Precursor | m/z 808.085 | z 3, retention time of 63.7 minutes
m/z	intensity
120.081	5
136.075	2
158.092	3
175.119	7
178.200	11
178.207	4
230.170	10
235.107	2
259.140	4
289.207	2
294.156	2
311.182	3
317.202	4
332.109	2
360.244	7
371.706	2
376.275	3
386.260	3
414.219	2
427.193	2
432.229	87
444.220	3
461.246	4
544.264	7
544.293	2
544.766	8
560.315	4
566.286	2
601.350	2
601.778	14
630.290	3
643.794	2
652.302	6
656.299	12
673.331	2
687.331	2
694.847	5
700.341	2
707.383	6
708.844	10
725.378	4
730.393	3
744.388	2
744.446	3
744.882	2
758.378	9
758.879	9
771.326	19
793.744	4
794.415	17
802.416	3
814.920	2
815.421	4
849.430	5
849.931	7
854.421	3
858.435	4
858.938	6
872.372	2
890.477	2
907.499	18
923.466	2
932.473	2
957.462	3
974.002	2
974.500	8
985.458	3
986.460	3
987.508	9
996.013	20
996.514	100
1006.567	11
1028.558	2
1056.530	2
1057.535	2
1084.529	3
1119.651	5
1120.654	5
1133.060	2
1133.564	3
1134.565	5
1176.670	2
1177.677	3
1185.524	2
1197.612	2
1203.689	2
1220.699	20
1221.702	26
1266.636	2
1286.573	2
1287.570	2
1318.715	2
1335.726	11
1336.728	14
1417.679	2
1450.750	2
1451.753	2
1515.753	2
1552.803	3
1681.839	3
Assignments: 175.12 = y1 +R | 461.25 = y4 +GQT | 560.32 = y5 +V | 707.38 = y6 +F | 794.42 = y7 +S | 907.50 = y8 +L | 1006.57 = y9 +V | 1119.65 = y10 +L | 1220.70 = y11 +T | 1335.73 = y12 +D | 1450.75 = y13 +D | 996.01 = y18^2 | 317.20 = b1 +[+229.1629]-S | 432.23 = b2 +D | 371.71 = b5^2 +PGR | 544.26 = b8^2 +ETD | 601.78 = b9^2 +D | 652.30 = b10^2 +T | 708.84 = b11^2 +L | 1515.75 = b12 +V | 758.38 = b12^2 | 814.92 = b13^2 +L | 858.44 = b14^2 +S | 158.09 = y1-NH3 | 259.14 = y2-NH3 | 444.22 = y4-NH3 | 890.48 = y8-NH3 | 987.51 = y18-NH3^2 | 414.22 = b2-H2O | 725.38 = b5-NH3 | 854.42 = b6-NH3 | 1185.52 = b9-NH3 | 1286.57 = b10-NH3 | 643.79 = b10-NH3^2 | 849.43 = b14-H2O^2 | 289.21 = a1 | 802.42 = p-NH3^3 | 235.11 = internal SF | 311.18 = internal PGR | 332.11 = internal TDD | 656.30 = internal PGRETD | 120.08 = Imm-F | 230.17 = tag ion | 544.77 = b8^2 isotope | 758.88 = b12^2 isotope | 815.42 = b13^2 isotope | 849.93 = b14-H2O^2 isotope | 858.94 = b14^2 isotope | 1120.65 = y10 isotope | 1221.70 = y11 isotope | 1287.57 = b10-NH3 isotope | 1336.73 = y12 isotope | 1451.75 = y13 isotope
Top candidate: [+229.1629]-SDPGRETDDTLVLSFVGQTR
Reliability: firm
Also possible: -
Molecular formula: C100[13C]4H169N28[15N]O37
Calculated mass: 2421.2339 Da
Explained intensity: 64%
Bonds covered: 14 of 19
Protein match: DNA damage-binding protein 1 (Ddb1, Q3U1J4)
Protein positions: 415-434
Taxon: Mus musculus
Neutral mass: 2421.233 Da

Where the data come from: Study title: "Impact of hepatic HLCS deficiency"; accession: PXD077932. Taxon: Mus musculus. The sample: run type: fraction series; material: liver; genotype: Hlcs floxed; time: 24 h fasted; tmt mix: eGFP-injected control and iCre-injected Hlcs liver knockout; fraction: 15. Proteins were proteolysed with trypsin. Tandem mass spectra were obtained on Orbitrap Fusion Lumos by means of HCD fragmentation.